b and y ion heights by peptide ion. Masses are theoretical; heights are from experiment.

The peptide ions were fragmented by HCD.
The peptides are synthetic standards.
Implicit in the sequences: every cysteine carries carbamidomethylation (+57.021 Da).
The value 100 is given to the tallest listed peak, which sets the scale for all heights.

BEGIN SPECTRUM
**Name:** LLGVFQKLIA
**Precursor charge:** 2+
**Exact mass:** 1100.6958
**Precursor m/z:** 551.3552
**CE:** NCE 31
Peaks
203.139 32 y2
227.175 98 b2
284.197 59 b3
360.226 5 y6^2+
383.265 14 b4
393.747 12 b7^2+
444.318 23 y4
450.289 10 b8^2+
494.813 2 y9^2+
530.334 4 b5
572.377 12 y5
658.392 9 b6
719.445 37 y6
786.487 100 b7
818.513 4 y7
875.535 53 y8
899.571 87 b8
988.619 6 y9
1012.655 4 b9
END SPECTRUM

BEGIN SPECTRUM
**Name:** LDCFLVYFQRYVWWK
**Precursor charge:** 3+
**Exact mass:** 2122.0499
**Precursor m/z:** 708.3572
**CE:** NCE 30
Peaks
147.113 46 y1
229.118 37 b2
333.192 36 y2
389.149 40 b3
519.271 27 y3
536.217 11 b4
606.819 9 y8^2+
688.351 54 y9^2+
737.885 62 y10^2+
794.427 100 y11^2+
867.961 58 y12^2+
947.977 54 y13^2+
1005.490 71 y14^2+
END SPECTRUM

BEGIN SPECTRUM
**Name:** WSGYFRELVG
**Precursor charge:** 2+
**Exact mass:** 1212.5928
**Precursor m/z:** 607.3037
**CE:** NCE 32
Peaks
175.108 12 y2
274.119 13 b2
331.140 2 b3
463.711 4 b7^2+
520.253 3 b8^2+
573.336 8 y5
720.404 29 y6
797.373 3 b6
883.467 13 y7
926.416 11 b7
940.489 100 y8
1027.521 99 y9
1039.500 20 b8
END SPECTRUM

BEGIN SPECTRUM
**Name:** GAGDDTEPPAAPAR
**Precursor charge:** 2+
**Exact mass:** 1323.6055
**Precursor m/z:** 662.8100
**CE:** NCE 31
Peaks
129.066 3 b2
175.119 1 y1
186.087 2 b3
301.114 4 b4
340.198 14 y7^2+
343.209 10 y3
414.246 4 y4
416.141 5 b5
485.283 2 y5
517.189 3 b6
582.336 9 y6
646.231 6 b7
679.389 100 y7
808.431 10 y8
909.479 8 y9
911.374 1 b10
982.411 2 b11
1024.506 5 y10
1196.554 1 y12
END SPECTRUM

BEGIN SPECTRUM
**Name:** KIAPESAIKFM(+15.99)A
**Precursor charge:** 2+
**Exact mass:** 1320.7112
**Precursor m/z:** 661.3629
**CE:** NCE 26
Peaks
237.090 14 y2
242.186 14 b2
313.223 43 b3
384.159 14 y3
505.255 21 y9^2+
512.254 14 y4
540.773 29 y10^2+
543.321 7 b10^2+
616.839 14 b11^2+
625.338 7 y5
626.351 14 b6
697.388 14 b7
783.407 14 y7
810.472 21 b8
938.567 14 b9
1009.502 100 y9
1080.539 57 y10
1085.635 14 b10
1193.623 14 y11
END SPECTRUM

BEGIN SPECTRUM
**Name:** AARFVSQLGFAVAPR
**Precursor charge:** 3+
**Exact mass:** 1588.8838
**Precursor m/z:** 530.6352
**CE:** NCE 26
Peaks
175.119 4 y1
221.642 3 y4^2+
257.161 6 y5^2+
272.172 11 y2
273.163 2 b5^2+
299.183 2 b3
316.679 2 b6^2+
330.695 17 y6^2+
343.209 53 y3
359.206 3 y7^2+
380.709 17 b7^2+
415.748 4 y8^2+
437.251 15 b8^2+
442.277 92 y4
446.251 2 b4
465.761 26 b9^2+
513.314 100 y5
539.296 15 b10^2+
545.319 14 b5
574.814 10 b11^2+
624.348 1 b12^2+
632.352 8 b6
660.383 41 y6
717.404 88 y7
760.410 58 b7
830.488 12 y8
873.494 17 b8
930.516 38 b9
1077.584 5 b10
1148.621 3 b11
END SPECTRUM

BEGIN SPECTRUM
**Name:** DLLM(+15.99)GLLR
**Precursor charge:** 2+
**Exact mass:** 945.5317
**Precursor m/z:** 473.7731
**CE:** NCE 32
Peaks
175.119 50 y1
229.118 98 b2
288.203 17 y2
303.176 6 y5^2+
342.202 29 b3
359.718 40 y6^2+
401.287 10 y3
416.260 4 y7^2+
458.309 92 y4
605.344 100 y5
718.428 69 y6
END SPECTRUM

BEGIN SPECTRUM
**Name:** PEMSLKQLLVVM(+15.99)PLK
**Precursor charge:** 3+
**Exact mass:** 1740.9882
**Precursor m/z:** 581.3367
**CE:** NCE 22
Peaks
227.103 40 b2
464.252 60 b8^2+
520.794 60 b9^2+
558.259 40 b5
570.328 40 b10^2+
603.353 60 y5
686.354 20 b6
702.422 100 y6
758.454 100 y13^2+
815.506 40 y7
822.975 40 y14^2+
END SPECTRUM

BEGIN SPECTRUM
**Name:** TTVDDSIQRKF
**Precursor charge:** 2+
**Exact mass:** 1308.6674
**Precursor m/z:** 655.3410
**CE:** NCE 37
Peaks
166.086 17 y1
203.103 43 b2
294.181 5 y2
447.246 10 y7^2+
450.282 16 y3
554.293 8 y9^2+
578.341 30 y4
691.425 13 y5
778.457 69 y6
893.484 63 y7
1008.511 100 y8
1107.579 57 y9
END SPECTRUM